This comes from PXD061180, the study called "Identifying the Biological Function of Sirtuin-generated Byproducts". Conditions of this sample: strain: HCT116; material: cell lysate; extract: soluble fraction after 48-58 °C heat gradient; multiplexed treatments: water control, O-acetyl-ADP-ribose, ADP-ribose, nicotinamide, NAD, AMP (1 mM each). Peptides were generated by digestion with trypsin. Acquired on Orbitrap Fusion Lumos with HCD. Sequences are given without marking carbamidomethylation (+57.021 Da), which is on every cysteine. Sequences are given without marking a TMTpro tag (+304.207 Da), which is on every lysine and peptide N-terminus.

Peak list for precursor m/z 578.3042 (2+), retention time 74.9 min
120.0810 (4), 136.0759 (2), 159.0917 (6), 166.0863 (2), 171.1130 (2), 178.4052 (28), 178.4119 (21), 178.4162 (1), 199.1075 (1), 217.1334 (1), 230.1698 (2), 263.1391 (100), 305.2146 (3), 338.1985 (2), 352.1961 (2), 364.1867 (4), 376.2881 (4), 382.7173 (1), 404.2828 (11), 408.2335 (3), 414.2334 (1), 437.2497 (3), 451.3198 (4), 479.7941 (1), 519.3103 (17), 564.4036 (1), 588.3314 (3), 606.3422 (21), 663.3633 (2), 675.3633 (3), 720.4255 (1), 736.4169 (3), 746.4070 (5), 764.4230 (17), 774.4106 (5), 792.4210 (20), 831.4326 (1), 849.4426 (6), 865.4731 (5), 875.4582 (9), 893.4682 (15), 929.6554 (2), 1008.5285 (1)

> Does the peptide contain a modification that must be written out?
None to report.

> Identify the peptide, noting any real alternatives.
VDSWTPF (very strong, 99%)

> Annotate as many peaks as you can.
120.0810 imm(F) | 159.0917 imm(W) | 166.0863 y1 | 171.1130 internal-TP-CO | 199.1075 internal-TP | 263.1391 y2 | 305.2146 tag ion | 364.1867 y3 | 376.2881 a1 | 404.2828 b1 | 519.3103 b2 | 588.3314 b3-H2O | 606.3422 b3 | 764.4230 a4 | 774.4106 b4-H2O | 792.4210 b4 | 865.4731 a5 | 875.4582 b5-H2O | 893.4682 b5

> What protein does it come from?
Contactin-associated protein 1 (CNTNAP1, P78357), residues 108 to 114.

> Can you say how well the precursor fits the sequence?
Theory gives m/z 578.3039; the error is then +0.5 ppm.

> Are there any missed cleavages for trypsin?
None present.